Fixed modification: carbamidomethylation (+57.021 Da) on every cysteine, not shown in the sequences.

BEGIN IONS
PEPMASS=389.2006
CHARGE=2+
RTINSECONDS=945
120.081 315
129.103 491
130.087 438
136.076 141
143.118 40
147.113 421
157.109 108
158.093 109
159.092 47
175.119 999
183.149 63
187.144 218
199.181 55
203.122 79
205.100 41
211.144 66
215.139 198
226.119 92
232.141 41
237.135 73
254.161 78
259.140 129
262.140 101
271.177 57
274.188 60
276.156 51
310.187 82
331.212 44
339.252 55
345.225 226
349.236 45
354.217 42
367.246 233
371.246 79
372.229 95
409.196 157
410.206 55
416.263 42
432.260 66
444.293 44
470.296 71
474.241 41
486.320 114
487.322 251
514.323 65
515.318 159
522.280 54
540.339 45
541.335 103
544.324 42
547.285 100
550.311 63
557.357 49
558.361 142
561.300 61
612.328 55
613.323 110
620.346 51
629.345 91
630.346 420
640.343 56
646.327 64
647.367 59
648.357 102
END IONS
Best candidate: M(ox)GELVGR
Probability correct: 99%
Mods: oxidation on M1; Elemental formula: C31H56N10O11S; Theoretical neutral mass: 776.3851 Da; Error: +2.0 ppm; Cleavages seen: 4 of 6; Stretches of unproven order: M1-E3
What each peak is: y1 = 175.119, y1-NH3 = 158.093, y1-H2O = 157.109, y3 = 331.212, y4 = 444.293, y2 = 232.141
Probably mixed in: RHDIVQAVAR/3 at m/z 388.89, with y3 = 345.225, b3 = 409.196, y4 = 416.263, b4 = 522.280, y5 = 544.324

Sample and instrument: Species sampled: Moorella thermoacetica ATCC 39073. Recorded for this sample: strain: ATCC 39073. The protein sample was treated with trypsin for digestion. Instrument: Orbitrap Fusion Lumos, HCD.